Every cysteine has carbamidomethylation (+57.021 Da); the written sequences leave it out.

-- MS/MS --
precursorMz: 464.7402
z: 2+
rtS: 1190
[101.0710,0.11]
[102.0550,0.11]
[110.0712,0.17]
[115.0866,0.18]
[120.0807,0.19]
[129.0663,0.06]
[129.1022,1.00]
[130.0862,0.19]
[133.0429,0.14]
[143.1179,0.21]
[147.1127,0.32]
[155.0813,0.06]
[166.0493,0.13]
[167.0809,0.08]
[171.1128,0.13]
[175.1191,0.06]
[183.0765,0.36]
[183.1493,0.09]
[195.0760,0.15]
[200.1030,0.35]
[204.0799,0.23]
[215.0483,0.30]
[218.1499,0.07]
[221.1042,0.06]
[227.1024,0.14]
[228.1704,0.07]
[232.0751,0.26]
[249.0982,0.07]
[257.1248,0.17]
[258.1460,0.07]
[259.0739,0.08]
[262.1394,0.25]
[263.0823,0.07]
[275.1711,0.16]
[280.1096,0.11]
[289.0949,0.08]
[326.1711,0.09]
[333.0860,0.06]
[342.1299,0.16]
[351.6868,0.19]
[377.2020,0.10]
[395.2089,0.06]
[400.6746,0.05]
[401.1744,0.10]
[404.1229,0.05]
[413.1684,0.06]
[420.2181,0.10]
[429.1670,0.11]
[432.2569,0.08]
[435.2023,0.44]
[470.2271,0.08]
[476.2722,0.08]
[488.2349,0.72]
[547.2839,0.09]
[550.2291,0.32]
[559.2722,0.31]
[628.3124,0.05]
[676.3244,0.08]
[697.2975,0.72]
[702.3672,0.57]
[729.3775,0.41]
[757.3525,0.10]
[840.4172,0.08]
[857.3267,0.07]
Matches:
1. AQGIAPEDK: 99%
Elemental formula: C39H65N11O15 | Monoisotopic mass: 927.4662 Da | Intensity explained: 41% | Backbone bonds with an ion: 6 of 8 | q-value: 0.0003 | Neutral mass: 927.466 Da | Residues whose order the peaks leave open: A1-Q2, P6-E7
Fragment matches:
y_1	147.1127
y_2	262.1394
y_4	488.2349
y_5	559.2722
y_7	729.3775
b_2	200.1030
b_3	257.1248
y_1-H2O	129.1022
y_1-NH3	130.0862
y_4-H2O	470.2271
y_8-NH3	840.4172
y_8-H2O++	420.2181
b_2-NH3	183.0765
internal PED	342.1299
internal APED	413.1684
imm(Q)	101.0710
imm(E)	102.0550

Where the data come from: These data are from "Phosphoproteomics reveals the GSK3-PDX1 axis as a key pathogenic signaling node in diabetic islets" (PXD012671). Species listed for the study: Homo sapiens and Mus musculus. The study maps proteome and phosphoproteome remodeling in pancreatic islets of obese diabetic mice versus controls and in human islets chronically exposed to high glucose, to identify signaling nodes such as GSK3-PDX1 that control insulin secretion. Only one human islet run is present here. Recorded for this sample: material: pancreatic islets. Enzyme: trypsin. The instrument in this experiment was Q Exactive; ions were fragmented by HCD.